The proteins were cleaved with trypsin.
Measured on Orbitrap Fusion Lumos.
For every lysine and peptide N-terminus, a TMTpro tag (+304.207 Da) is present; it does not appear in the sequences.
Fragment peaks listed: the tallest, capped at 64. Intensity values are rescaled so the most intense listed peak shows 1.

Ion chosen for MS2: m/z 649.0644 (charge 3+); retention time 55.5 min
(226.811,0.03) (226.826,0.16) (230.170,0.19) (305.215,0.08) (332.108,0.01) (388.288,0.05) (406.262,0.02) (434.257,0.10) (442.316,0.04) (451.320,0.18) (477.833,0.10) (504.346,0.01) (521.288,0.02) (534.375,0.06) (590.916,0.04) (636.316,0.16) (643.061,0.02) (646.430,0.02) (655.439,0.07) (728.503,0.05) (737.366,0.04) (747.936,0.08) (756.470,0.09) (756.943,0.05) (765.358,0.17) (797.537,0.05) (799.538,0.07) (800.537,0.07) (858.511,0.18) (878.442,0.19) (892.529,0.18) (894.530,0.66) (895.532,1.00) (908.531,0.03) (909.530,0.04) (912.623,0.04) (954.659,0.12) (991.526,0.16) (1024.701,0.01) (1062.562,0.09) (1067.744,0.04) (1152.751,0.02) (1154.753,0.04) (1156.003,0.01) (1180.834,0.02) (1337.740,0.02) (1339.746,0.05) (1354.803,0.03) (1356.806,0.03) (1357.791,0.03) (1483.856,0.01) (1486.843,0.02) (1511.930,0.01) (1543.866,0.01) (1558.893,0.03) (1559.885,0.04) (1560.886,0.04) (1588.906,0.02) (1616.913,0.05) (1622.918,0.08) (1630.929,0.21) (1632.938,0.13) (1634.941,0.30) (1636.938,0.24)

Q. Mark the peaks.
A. 305.215 is cleaved tag, 332.108 is internal-SDE, 406.262 is a1, 434.257 is b1, 442.316 is y2^2, 451.320 is y1, 477.833 is y3^2, 521.288 is b2, 534.375 is y4^2, 590.916 is y5^2, 636.316 is b3, 643.061 is prec-H2O^3, 646.430 is y6-H2O^2, 655.439 is y6^2, 737.366 is a4, 747.936 is b8^2, 756.470 is y8^2, 765.358 is b4, 878.442 is b5, 954.659 is y3, 991.526 is b6, 1062.562 is b7, 1067.744 is y4, 1180.834 is y5, 1511.930 is y8

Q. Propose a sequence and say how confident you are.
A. {"ESDELIAKK": "firm"}

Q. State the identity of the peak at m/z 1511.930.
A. The identity of the m/z 1511.930 peak is y8: the last 8 residues (SDELIAKK), charge 1+.

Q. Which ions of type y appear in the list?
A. y1, y2, y3, y4, y5, y6 and y8.

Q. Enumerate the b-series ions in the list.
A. b1, b2, b3, b4, b5, b6, b7 and b8.